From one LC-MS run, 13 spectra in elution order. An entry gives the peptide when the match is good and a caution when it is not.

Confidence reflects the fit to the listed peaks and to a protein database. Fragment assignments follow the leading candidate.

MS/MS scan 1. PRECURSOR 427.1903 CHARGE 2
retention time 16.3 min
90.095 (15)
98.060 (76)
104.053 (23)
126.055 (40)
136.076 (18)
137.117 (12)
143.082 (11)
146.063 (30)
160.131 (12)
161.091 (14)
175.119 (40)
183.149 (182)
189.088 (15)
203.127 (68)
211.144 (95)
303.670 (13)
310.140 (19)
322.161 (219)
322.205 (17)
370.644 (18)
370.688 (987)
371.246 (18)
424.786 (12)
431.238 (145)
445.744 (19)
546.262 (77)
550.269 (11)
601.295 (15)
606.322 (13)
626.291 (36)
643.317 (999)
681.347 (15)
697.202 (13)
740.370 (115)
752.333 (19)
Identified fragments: none
Peptide: unidentified

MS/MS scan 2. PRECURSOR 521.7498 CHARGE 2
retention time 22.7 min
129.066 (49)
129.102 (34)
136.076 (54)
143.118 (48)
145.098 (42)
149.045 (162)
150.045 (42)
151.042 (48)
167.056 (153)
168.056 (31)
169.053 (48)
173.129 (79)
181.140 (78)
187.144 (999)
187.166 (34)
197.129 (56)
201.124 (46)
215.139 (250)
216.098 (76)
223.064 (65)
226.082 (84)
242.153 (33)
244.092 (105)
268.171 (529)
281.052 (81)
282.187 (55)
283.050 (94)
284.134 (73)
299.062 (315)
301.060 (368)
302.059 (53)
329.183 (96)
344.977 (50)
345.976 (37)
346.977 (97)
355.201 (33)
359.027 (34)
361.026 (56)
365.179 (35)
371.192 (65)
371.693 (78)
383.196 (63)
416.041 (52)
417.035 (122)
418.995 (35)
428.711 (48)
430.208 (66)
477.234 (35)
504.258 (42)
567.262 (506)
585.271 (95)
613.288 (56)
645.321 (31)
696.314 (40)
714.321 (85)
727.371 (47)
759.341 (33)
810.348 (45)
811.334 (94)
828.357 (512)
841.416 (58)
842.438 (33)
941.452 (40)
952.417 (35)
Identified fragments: none
Peptide: unknown

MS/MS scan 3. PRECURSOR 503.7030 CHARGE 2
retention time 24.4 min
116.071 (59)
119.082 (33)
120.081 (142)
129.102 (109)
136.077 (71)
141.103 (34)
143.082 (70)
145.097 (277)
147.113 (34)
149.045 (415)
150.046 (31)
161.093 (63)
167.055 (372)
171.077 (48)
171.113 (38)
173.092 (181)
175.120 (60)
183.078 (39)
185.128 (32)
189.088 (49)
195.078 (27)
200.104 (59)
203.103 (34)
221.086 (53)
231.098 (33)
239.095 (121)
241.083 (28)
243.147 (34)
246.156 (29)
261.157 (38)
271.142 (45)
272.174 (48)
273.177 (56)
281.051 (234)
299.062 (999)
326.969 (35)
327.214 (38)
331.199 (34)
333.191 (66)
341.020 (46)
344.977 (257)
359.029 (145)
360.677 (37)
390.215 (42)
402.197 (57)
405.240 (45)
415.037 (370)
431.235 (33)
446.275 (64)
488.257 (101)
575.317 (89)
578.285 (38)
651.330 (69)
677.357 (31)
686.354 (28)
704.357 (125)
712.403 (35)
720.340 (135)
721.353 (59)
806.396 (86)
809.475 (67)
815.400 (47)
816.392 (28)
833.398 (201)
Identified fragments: none
Peptide: no reliable match

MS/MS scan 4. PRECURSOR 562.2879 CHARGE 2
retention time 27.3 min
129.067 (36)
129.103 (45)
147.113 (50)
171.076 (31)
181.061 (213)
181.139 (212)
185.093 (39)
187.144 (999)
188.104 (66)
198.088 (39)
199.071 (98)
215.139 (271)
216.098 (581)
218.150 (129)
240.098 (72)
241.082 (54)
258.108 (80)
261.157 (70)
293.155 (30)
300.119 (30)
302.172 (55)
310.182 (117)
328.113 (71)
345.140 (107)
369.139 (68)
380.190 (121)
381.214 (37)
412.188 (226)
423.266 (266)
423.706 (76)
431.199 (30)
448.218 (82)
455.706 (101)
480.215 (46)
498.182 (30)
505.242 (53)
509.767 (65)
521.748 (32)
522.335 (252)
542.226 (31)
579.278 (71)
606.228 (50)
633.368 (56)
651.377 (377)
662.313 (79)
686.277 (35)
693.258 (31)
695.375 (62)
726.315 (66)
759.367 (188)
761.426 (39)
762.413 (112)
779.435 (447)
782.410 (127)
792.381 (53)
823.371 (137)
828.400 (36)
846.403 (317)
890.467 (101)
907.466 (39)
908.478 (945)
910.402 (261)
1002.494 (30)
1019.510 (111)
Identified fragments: none
Peptide: no confident match
A peptide near this m/z would explain some peaks: TISPM[+15.9949]VM[+15.9949]DAK (2+, m/z 562.77): y1 147.113, b2 215.139, y2 218.150, b3 302.172, y4 480.215, y5 579.278, y6 726.315, y7 823.371, y8 910.402

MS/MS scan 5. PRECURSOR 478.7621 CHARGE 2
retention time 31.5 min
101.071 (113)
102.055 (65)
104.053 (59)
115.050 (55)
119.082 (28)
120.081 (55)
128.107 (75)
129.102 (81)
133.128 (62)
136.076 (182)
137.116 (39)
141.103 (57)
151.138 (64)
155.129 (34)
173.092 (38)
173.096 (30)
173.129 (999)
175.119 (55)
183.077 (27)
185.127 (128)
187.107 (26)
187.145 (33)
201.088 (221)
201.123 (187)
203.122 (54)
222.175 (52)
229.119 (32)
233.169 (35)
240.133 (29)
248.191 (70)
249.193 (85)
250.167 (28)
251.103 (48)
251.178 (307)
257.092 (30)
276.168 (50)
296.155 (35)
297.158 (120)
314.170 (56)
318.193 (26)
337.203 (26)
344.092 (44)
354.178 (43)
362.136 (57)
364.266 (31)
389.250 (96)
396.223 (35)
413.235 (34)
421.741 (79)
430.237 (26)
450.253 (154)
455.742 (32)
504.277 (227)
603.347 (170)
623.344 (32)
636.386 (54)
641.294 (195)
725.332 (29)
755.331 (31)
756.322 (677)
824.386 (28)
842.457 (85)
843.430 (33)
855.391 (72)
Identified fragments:
175.119 y1
276.168 y2
389.250 y3
504.277 y4
603.347 y5
354.178 b2
101.071 Q immonium
Peptide: [-17.0265]-QK[+114.0429]VDLTR
Confidence: probable, 85%

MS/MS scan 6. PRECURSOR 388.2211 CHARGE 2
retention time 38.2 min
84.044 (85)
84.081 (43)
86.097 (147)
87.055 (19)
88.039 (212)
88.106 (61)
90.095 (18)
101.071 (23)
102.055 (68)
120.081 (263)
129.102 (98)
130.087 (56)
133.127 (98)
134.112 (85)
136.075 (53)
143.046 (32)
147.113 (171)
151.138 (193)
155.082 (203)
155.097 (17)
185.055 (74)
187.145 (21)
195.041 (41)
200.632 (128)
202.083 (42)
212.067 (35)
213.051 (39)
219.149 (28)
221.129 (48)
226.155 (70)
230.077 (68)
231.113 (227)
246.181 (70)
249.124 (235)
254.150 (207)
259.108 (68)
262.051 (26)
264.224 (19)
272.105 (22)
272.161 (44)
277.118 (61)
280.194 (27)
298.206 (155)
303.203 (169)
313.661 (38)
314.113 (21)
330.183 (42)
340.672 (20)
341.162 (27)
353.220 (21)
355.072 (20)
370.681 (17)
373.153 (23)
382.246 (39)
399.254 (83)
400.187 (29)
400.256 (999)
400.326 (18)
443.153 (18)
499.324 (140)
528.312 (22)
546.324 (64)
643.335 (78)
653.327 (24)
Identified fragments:
147.113 y1
246.181 y2
303.203 y3
400.256 y4
200.632 y4++
499.324 y5
277.118 b2
129.102 y1-H2O
130.087 y1-NH3
382.246 y4-H2O
259.108 b2-H2O
102.055 a1
249.124 a2
155.082 internal-PG
254.150 internal-VPG
353.220 internal-VPGV
84.044 E-H2O immonium
84.081 K-NH3 immonium
120.081 F immonium
Peptide: EFVPGVK
Confidence: probable, 85%

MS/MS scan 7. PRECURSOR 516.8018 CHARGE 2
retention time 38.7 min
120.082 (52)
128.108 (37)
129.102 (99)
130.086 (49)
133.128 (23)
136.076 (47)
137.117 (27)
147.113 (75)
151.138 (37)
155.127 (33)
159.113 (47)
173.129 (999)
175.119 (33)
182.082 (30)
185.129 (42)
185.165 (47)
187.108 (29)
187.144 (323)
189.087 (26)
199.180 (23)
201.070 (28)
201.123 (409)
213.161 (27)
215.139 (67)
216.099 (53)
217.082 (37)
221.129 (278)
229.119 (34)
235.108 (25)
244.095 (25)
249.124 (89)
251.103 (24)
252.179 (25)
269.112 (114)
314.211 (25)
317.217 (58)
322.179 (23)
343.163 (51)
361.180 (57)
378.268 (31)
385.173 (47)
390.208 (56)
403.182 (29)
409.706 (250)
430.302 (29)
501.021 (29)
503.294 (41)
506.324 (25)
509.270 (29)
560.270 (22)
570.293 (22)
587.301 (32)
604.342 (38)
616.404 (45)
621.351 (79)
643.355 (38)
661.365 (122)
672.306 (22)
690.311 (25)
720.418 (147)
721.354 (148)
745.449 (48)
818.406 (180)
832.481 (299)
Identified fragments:
147.113 y1
317.217 y3
430.302 y4
616.404 y6
745.449 y7
832.481 y8
201.123 b2
129.102 y1-H2O
130.086 y1-NH3
173.129 a2
403.182 internal-VSES
Peptide: TVSESVIAVK
Confidence: probable, 90%

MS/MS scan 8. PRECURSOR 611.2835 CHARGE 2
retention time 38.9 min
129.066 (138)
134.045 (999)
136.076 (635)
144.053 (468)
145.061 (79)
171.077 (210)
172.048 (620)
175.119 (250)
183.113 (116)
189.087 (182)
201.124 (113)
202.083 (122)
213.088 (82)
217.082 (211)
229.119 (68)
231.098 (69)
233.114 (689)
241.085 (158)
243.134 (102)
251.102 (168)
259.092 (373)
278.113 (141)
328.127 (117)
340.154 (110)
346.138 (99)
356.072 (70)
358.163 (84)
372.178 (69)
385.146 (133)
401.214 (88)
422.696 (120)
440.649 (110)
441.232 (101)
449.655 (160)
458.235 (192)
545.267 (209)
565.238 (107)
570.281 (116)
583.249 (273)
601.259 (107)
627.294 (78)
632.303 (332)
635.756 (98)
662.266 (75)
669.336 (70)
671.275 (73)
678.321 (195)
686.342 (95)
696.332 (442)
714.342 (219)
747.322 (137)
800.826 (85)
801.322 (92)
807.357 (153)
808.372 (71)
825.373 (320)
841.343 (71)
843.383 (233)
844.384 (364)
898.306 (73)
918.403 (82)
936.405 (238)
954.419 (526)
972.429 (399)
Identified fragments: none
Peptide: not identified

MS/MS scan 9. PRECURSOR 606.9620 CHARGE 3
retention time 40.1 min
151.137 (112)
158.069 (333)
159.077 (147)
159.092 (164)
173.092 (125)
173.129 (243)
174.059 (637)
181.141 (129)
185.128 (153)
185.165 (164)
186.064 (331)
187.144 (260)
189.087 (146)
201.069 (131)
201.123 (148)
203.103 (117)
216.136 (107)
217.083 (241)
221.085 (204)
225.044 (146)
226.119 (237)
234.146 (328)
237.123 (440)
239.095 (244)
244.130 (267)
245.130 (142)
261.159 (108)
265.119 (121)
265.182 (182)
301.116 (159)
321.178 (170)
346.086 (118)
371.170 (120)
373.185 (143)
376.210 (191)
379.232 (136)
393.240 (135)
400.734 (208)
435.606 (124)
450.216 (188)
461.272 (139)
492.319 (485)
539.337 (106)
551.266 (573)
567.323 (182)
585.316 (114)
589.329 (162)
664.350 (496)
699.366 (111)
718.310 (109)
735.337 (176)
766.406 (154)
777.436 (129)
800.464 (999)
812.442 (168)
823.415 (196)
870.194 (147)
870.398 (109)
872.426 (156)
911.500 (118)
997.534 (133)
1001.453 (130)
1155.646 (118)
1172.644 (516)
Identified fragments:
234.146 y2
461.272 y4
800.464 y6
400.734 y6++
1172.644 y9
823.415 y13++
174.059 b1
216.136 y2-H2O
911.500 y7-NH3
346.086 internal-DDD
373.185 internal-PFQ
567.323 internal-PK[+114.0429]NI
Peptide: [+42.0106]-MDDDKPFQPK[+114.0429]NISK
Confidence: possible, 50%
Not ruled out: [+42.0106]-MDDDKPFQPKNISK[+114.0429] (unlikely, 5%)
The peaks do not settle the modification site.

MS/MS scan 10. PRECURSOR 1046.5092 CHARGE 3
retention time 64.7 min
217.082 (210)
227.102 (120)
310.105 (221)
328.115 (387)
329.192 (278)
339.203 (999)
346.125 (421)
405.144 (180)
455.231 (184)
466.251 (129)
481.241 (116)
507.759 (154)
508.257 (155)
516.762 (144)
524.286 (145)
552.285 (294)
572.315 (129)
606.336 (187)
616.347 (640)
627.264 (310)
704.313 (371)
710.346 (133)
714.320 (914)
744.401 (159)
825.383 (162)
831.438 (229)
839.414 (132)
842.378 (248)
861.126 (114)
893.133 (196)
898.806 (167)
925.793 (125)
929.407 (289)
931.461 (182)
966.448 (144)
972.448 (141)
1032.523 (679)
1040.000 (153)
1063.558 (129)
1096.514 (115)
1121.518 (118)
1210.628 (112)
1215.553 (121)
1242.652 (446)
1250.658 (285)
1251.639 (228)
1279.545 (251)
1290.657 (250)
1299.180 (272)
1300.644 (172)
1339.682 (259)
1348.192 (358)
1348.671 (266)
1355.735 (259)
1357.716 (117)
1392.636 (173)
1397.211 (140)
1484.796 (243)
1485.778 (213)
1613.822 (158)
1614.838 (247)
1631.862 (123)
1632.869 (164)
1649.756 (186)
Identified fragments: none
Peptide: unidentified

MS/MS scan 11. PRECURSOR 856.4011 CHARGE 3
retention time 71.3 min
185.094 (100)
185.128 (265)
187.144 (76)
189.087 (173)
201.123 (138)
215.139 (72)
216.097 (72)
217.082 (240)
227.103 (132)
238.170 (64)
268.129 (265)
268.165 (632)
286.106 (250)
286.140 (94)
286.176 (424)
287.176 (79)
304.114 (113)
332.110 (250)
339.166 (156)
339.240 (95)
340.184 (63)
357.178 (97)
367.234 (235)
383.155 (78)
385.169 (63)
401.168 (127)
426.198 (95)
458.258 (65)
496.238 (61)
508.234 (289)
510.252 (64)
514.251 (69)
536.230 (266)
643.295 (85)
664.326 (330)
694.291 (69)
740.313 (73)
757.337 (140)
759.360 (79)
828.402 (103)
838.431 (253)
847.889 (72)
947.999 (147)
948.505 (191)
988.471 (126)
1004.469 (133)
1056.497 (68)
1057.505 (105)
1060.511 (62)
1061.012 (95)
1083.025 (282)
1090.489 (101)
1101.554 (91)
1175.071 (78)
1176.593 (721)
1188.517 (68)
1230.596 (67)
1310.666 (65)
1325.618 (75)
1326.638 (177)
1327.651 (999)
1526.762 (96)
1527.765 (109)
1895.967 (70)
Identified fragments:
828.402 y12++
1083.025 y17++
217.082 b2
304.114 b3
988.471 b17++
286.106 b3-H2O
385.169 b4-H2O
189.087 a2
Peptide: SESVPPVTDWAWYKITDSEDK[+114.0429]
Confidence: possible, 40%

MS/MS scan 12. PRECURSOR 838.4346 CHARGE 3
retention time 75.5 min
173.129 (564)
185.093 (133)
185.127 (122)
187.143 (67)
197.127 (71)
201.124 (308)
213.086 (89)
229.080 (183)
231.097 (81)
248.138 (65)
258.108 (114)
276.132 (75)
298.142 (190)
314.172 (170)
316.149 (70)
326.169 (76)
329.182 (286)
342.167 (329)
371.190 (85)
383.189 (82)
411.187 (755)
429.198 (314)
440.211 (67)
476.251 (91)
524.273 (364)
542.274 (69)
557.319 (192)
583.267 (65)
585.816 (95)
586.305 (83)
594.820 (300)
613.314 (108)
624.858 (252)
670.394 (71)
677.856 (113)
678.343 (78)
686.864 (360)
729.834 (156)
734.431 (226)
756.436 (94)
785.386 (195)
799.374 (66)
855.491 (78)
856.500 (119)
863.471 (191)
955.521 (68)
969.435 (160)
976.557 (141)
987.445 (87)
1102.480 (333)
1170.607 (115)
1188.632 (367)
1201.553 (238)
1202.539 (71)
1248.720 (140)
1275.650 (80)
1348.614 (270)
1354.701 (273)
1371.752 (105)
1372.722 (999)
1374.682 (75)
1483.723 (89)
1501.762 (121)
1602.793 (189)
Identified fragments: none
Peptide: not identified

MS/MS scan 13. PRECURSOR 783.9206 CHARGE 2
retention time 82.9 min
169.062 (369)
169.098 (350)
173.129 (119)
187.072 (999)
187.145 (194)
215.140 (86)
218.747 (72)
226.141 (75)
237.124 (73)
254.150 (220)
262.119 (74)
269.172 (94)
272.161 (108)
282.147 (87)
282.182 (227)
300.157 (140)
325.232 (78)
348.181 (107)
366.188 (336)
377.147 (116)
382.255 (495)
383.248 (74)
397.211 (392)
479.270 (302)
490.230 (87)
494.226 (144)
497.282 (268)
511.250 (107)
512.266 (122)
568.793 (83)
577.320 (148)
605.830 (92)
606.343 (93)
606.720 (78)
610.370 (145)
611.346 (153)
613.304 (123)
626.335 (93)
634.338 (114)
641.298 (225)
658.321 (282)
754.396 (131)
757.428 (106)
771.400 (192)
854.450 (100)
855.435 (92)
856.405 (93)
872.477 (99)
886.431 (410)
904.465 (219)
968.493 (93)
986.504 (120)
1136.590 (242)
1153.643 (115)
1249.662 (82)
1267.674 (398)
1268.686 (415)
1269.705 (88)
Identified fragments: none
Peptide: no confident match

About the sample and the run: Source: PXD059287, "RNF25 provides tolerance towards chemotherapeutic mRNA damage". Taxonomy: Homo sapiens. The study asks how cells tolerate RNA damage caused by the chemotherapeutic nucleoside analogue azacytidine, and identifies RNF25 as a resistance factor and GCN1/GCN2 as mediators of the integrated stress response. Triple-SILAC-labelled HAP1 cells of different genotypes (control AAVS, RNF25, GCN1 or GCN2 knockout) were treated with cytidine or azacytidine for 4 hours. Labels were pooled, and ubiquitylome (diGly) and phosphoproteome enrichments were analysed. Conditions of this sample: strain: HAP1; material: cells; dose: 5 µM; time: 4 hours; extract: diGly (ubiquitin remnant) peptide enrichment. Peptides were generated by digestion with trypsin. The peptide ions were fragmented by HCD; the mass spectrometer was Q Exactive Plus.